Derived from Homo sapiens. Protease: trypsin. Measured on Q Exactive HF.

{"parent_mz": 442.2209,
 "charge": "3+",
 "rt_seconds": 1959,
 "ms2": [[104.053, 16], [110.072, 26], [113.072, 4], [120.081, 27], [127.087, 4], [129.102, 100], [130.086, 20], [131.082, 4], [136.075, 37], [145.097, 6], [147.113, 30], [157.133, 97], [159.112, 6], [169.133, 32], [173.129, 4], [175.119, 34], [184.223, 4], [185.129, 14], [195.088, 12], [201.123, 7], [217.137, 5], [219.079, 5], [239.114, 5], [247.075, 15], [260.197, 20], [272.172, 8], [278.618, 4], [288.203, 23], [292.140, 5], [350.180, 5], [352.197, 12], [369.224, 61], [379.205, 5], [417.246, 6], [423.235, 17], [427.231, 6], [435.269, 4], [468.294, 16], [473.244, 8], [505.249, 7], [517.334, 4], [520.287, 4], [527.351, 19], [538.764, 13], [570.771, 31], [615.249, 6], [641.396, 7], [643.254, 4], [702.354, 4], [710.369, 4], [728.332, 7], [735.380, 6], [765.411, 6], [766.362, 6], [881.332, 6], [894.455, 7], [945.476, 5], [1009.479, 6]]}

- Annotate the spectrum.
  [(129.10, "y1-18"), (157.13, "a2"), (570.77, "y9^2"), (147.11, "y1"), (130.09, "y1-17"), (260.20, "y2"), (104.05, "imm M"), (185.13, "b2"), (538.76, "y9-64^2"), (473.24, "y8-64^2"), (505.25, "y8^2"), (894.46, "y7"), (1009.48, "y8"), (765.41, "y6"), (517.33, "y4")]

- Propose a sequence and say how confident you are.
  1. ALMDETM[+15.9949]KELK	0.99

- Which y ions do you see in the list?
  y1, y2, y4, y6, y7, y8 and y9.